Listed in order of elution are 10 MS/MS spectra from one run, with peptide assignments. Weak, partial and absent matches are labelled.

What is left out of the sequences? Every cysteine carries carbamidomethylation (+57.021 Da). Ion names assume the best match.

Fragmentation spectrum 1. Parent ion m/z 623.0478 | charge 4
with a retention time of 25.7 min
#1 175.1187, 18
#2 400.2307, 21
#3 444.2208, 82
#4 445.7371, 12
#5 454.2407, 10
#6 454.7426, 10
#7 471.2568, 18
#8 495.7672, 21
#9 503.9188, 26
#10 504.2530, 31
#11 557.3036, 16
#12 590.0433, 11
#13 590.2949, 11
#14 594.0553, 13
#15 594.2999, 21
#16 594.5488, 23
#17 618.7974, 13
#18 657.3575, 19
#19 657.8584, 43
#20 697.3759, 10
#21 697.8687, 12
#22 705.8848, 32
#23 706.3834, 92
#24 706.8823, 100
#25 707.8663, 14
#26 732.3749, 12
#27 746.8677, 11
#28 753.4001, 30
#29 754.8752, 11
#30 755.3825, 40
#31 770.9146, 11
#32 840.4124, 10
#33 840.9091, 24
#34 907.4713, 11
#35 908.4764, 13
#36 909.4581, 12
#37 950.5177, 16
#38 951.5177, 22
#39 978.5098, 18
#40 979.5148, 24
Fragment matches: 175.1187 -> y1, 444.2208 -> y4, 504.2530 -> y9++, 557.3036 -> y5, 618.7974 -> precursor-NH3++++
Candidates, best first:
#1 QS(ph)PALQHRPMGQAQANHIPGDR	60%

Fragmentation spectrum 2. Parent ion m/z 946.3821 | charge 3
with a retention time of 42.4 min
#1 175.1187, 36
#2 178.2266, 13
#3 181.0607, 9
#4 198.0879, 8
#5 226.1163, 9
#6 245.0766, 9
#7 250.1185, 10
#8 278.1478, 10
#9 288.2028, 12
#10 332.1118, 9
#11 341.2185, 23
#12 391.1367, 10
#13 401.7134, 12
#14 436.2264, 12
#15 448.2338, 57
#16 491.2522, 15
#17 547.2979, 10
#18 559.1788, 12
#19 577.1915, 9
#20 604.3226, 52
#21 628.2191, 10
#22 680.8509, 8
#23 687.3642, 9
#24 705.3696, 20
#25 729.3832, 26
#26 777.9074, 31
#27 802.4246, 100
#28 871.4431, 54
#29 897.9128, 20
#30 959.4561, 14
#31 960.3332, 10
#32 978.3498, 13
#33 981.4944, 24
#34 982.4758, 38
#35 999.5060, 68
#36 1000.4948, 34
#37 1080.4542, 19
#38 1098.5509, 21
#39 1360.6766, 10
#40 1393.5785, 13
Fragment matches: 175.1187 -> y1, 245.0766 -> int. DE, 288.2028 -> y2, 401.7134 -> y7++, 436.2264 -> y8-H3PO4++, 448.2338 -> y3, 547.2979 -> y4, 559.1788 -> b6-H2O, 577.1915 -> b6, 604.3226 -> y5, 687.3642 -> y6-H2O, 705.3696 -> y6, 802.4246 -> y7, 871.4431 -> y8-H3PO4, 960.3332 -> b10-H2O, 978.3498 -> b10, 999.5060 -> y9-H3PO4, 1080.4542 -> y9-NH3
Candidates, best first:
#1 MGSDGESDQASGTSSDEVQS(ph)PTGVCLR	90%
Explained intensity: 58%
Protein's organism: Mus musculus

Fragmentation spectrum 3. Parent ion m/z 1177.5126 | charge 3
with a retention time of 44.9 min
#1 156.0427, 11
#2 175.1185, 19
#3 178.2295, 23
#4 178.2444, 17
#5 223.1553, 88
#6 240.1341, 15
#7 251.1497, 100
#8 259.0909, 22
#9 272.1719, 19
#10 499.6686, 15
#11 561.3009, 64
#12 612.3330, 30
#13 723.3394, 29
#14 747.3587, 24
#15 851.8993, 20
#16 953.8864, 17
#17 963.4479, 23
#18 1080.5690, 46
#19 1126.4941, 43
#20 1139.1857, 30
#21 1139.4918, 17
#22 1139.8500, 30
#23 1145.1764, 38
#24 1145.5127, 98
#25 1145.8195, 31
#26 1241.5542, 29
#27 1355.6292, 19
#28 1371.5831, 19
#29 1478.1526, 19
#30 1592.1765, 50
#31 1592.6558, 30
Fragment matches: 175.1185 -> y1, 223.1553 -> a2, 251.1497 -> b2, 561.3009 -> y5, 723.3394 -> b6, 747.3587 -> y7, 851.8993 -> b15-H3PO4++, 963.4479 -> y9, 1126.4941 -> y10, 1145.5127 -> b19++
Candidates, best first:
#1 HLTQQDTRPAEQS(ph)LDMDDKDYSEADGLSER	50%
#2 HLTQQDT(ph)RPAEQSLDMDDKDYSEADGLSER	35%
Protein's organism: Mus musculus

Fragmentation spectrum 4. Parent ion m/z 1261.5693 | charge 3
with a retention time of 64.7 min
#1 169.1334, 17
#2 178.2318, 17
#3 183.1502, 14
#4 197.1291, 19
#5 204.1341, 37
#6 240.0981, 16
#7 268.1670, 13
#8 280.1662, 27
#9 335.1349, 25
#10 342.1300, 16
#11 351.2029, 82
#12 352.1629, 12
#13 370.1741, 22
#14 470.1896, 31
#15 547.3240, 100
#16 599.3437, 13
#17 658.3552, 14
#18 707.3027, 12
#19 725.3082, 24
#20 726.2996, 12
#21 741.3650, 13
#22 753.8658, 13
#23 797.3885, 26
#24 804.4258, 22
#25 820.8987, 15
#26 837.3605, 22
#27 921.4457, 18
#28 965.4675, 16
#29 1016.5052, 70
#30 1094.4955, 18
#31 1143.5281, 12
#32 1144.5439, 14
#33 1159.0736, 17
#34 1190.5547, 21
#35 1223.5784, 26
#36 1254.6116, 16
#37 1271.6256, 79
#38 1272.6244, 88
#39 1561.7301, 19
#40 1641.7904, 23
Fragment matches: 169.1334 -> int. PV-CO, 197.1291 -> int. PV, 204.1341 -> y2, 268.1670 -> int. PLG, 342.1300 -> int. PDE, 351.2029 -> y3, 370.1741 -> int. PGSQ, 470.1896 -> int. PDEQ, 547.3240 -> y5, 658.3552 -> y6-NH3, 804.4258 -> y7, 820.8987 -> y16++, 1016.5052 -> y9, 1143.5281 -> b22-H3PO4++, 1254.6116 -> y12-NH3, 1271.6256 -> y12, 1272.6244 -> y12 M+1
Candidates, best first:
#1 EGS(ph)PLKEESLAREDS(ph)PLGSPGSQPGTPDEQPVFGK	20%
#2 EGS(ph)PLKEESLAREDSPLGS(ph)PGSQPGTPDEQPVFGK	10%
#3 EGSPLKEESLAREDS(ph)PLGS(ph)PGSQPGTPDEQPVFGK	10%
#4 EGSPLKEES(ph)LAREDS(ph)PLGSPGSQPGTPDEQPVFGK	5%

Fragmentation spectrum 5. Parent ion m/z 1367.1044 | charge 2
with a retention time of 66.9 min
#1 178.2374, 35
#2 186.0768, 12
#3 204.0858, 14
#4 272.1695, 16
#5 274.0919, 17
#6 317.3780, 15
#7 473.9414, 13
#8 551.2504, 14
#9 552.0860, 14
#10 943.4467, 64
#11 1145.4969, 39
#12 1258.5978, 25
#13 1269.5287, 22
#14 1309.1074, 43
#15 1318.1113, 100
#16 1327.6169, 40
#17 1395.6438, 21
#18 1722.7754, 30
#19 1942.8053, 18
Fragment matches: 943.4467 -> y9, 1145.4969 -> y11, 1258.5978 -> y12, 1318.1113 -> precursor-H3PO4++, 1395.6438 -> y13, 1722.7754 -> y16
Candidates, best first:
#1 ASSKNDLQS(ph)PTEHISDYGFGGVMGR	20%
#2 ASS(ph)KNDLQSPTEHISDYGFGGVMGR	20%
#3 AS(ph)SKNDLQSPTEHISDYGFGGVMGR	20%

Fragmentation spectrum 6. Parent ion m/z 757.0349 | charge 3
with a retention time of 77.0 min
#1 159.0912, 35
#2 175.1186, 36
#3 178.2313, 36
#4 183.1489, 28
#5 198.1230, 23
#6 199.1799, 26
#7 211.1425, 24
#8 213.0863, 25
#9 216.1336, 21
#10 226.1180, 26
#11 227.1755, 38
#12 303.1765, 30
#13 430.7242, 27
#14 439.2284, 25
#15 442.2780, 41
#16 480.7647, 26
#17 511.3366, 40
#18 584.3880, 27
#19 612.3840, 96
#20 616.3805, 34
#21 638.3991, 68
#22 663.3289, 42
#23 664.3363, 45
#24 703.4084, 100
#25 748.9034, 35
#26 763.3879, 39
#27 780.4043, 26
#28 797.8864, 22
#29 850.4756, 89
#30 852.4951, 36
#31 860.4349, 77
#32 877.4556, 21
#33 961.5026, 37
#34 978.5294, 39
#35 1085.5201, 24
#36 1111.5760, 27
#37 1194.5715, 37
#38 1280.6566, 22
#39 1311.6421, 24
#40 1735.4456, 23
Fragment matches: 175.1186 -> y1, 303.1765 -> y2, 480.7647 -> y8-H2O++, 511.3366 -> b4, 584.3880 -> a5, 612.3840 -> b5, 616.3805 -> y5, 703.4084 -> y6, 850.4756 -> y7, 961.5026 -> y8-NH3, 978.5294 -> y8
Candidates, best first:
#1 RLQITPDS(ph)NGEQFSSLIQR	85%
#2 RLQIT(ph)PDSNGEQFSSLIQR	5%
Explained intensity: 37%
Protein's organism: Mus musculus

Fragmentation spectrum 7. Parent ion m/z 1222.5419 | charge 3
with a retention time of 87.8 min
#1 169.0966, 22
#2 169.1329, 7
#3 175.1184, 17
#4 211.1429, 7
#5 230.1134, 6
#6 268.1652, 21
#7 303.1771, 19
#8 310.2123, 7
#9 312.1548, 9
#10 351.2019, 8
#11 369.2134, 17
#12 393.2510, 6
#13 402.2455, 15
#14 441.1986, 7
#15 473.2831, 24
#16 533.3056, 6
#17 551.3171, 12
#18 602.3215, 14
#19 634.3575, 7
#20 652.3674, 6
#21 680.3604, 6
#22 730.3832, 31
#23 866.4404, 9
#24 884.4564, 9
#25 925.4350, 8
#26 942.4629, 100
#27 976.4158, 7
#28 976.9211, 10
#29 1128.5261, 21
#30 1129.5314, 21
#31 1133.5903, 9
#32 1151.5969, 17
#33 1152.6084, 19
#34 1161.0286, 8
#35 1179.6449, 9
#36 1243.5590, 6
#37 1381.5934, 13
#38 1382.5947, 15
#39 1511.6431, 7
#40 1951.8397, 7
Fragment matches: 169.0966 -> int. PA, 175.1184 -> y1, 211.1429 -> int. PL, 268.1652 -> int. PAV, 303.1771 -> y2, 310.2123 -> int. PLV, 312.1548 -> int. PVD, 369.2134 -> int. TPAV, 402.2455 -> y3, 441.1986 -> int. PVDE, 473.2831 -> y4, 533.3056 -> b6-H2O, 551.3171 -> b6, 602.3215 -> y5, 634.3575 -> b7-H2O, 652.3674 -> b7, 730.3832 -> y6, 866.4404 -> b9-H2O, 884.4564 -> b9, 925.4350 -> y8-NH3, 942.4629 -> y8, 1128.5261 -> y10, 1129.5314 -> y10 M+1, 1133.5903 -> b12-H2O, 1243.5590 -> y11
Candidates, best first:
#1 GPSPLVTMTPAVPAVT(ph)PVDEES(ph)SDGEPDQEAVQR	40%
#2 GPSPLVTMTPAVPAVT(ph)PVDEESS(ph)DGEPDQEAVQR	40%
#3 GPSPLVTMTPAVPAVTPVDEES(ph)S(ph)DGEPDQEAVQR	10%
Protein's organism: Mus musculus

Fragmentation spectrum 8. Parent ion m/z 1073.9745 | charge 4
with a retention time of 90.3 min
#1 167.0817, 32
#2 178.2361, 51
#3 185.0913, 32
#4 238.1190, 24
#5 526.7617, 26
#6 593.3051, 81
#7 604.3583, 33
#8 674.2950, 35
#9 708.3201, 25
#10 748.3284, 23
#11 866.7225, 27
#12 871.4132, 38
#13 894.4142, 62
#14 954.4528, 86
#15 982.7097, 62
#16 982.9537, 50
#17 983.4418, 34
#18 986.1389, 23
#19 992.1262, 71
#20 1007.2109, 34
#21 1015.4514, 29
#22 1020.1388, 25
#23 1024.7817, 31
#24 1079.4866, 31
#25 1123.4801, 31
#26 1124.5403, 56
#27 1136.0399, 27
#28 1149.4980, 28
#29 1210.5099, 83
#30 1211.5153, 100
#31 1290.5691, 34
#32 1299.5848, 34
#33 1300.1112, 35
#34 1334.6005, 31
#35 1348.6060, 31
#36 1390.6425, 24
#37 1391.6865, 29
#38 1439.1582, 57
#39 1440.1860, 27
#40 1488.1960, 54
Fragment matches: 593.3051 -> y5, 674.2950 -> y11++, 708.3201 -> y6, 894.4142 -> y7, 1123.4801 -> y9, 1124.5403 -> b12-H3PO4, 1210.5099 -> y10, 1211.5153 -> y10 M+1, 1290.5691 -> y21-NH3++
Candidates, best first:
#1 GLPS(ph)AGSKEDVTPPLS(ph)PDDLKYIEEFHSNDWDYASPR	15%
#2 GLPSAGSKEDVT(ph)PPLS(ph)PDDLKYIEEFHSNDWDYASPR	15%
#3 GLPSAGS(ph)KEDVTPPLS(ph)PDDLKYIEEFHSNDWDYASPR	15%

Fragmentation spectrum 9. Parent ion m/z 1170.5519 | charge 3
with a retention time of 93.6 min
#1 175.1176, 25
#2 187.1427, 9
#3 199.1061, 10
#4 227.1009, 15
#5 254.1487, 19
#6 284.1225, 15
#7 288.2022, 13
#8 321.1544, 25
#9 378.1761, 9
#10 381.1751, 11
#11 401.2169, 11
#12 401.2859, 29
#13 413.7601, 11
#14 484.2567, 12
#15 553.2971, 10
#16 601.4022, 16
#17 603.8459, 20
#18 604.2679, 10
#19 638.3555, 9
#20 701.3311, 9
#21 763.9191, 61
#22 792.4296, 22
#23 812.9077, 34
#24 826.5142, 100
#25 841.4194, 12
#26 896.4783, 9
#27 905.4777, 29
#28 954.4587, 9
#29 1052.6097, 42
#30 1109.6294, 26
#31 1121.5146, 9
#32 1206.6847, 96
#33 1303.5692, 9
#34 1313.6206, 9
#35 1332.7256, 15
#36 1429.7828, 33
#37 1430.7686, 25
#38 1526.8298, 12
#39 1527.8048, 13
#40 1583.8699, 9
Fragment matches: 175.1176 -> y1, 199.1061 -> int. EP-CO, 227.1009 -> int. EP, 254.1487 -> int. PGV, 284.1225 -> int. EPG, 288.2022 -> y2, 381.1751 -> int. PEGP, 401.2169 -> int. PGVF, 401.2859 -> y3, 413.7601 -> y7++, 553.2971 -> b6, 601.4022 -> y5, 603.8459 -> y11++, 638.3555 -> y12-H3PO4++, 763.9191 -> y15-H3PO4++, 792.4296 -> y16-H3PO4++, 812.9077 -> y15++, 826.5142 -> y7, 841.4194 -> y16++, 896.4783 -> b9-H2O, 905.4777 -> y18-H3PO4++, 954.4587 -> y18++, 1052.6097 -> y9, 1109.6294 -> y10, 1206.6847 -> y11, 1332.7256 -> y13-H3PO4, 1429.7828 -> y14-H3PO4, 1526.8298 -> y15-H3PO4
Candidates, best first:
#1 GLEPGVFTLAEEDDEPEGPPGS(ph)PGPEPQTVLLR	90%
Explained intensity: 83%
Protein's organism: Mus musculus

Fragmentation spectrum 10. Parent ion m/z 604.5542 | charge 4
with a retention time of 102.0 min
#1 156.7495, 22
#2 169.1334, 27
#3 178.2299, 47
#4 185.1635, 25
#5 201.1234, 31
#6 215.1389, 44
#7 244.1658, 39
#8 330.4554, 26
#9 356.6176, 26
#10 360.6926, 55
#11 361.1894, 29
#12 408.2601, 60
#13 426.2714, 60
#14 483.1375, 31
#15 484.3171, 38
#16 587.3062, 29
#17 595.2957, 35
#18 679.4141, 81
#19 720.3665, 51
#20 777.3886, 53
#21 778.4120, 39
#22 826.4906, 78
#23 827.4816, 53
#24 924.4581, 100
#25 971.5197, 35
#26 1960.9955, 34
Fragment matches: 201.1234 -> int. SI, 215.1389 -> a2, 244.1658 -> y2, 360.6926 -> y6++, 426.2714 -> y4-H3PO4, 484.3171 -> b4, 679.4141 -> y7-H3PO4, 720.3665 -> y6, 777.3886 -> y7, 826.4906 -> y8-H3PO4, 924.4581 -> y8
Candidates, best first:
#1 IEKLPSIS(ph)DLDSIFGPVLS(ph)PK	45%
#2 IEKLPS(ph)ISDLDSIFGPVLS(ph)PK	35%
#3 IEKLPSISDLDS(ph)IFGPVLS(ph)PK	10%
Protein's organism: Mus musculus

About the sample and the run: Sampled organism(s): Mus musculus. Sample details: strain: C57; material: sensorimotor cortex homogenate; treatment: alpha-synuclein preformed fibrils; time: 3 months post-injection; extract: phosphopeptide enrichment (PolyMAC). Digest: trypsin. These are HCD spectra acquired on Orbitrap Fusion Lumos.